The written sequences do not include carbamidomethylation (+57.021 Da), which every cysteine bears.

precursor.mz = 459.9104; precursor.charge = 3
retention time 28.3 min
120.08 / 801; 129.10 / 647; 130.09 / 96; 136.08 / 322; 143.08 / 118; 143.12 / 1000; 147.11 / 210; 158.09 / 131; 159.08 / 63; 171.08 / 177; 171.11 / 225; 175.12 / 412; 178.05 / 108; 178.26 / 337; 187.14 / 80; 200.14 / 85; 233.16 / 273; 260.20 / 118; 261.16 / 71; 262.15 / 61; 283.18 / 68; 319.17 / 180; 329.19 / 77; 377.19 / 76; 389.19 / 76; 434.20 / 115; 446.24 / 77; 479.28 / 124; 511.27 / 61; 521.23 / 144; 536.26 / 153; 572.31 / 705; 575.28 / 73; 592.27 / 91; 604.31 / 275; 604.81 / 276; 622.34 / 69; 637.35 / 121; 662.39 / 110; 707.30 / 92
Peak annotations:
m/z 175.12: y1
m/z 262.15: y2
m/z 511.27: y8^2
m/z 604.31: y10^2
m/z 171.11: b2
m/z 158.09: y1-NH3
m/z 446.24: y4-CH4SO
m/z 575.28: y5-CH4SO
m/z 479.28: y8-CH4SO^2
m/z 572.31: y10-CH4SO^2
m/z 143.12: a2
m/z 604.81: y10^2+i
Rank 1: AVADRLLEM[+15.9949]TSR
Confidence: 0.90
Modifications: oxidation on M9 | Molecular formula: C56H100N18O20S | Calculated monoisotopic mass: 1376.7082 Da | Intensity explained: 41% | Protein's organism: Homo sapiens | Measured neutral mass: 1376.709 Da | Residues the ladder does not order: A1-V2, A3-D4, R5-T10
Further peaks fit a co-eluting peptide: FLKAPLDASDSGR (3+, m/z 459.58): b2 261.16, y3 319.17, y4 434.20, y5 521.23, y6 592.27, y7 707.30

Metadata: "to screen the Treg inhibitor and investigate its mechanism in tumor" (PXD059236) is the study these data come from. Material from Homo sapiens was analysed. The study repurposes the cardiac glycoside Lanatoside C (Lac) as an inhibitor of the FOXP3/RUNX1 complex in regulatory T cells. Lac causes proteasomal degradation of RUNX1. To find the E3 ligase responsible, HEK293T cells expressing tagged RUNX1 were treated with MG132 and Lac, and RUNX1 immunoprecipitates (with IgG control) were analysed by IP-MS in three biological replicates. Experimental condition: strain: HEK293T expressing RUNX1-Clu-Myc; genotype: overexpression of RUNX1-Clu-Myc; treatment: MG132 then Lanatoside C; dose: MG132 5 µM; time: MG132 1 h, then Lanatoside C 6 h. Proteins were proteolysed with trypsin. The spectra come from Orbitrap Fusion Lumos, and fragmentation was by HCD.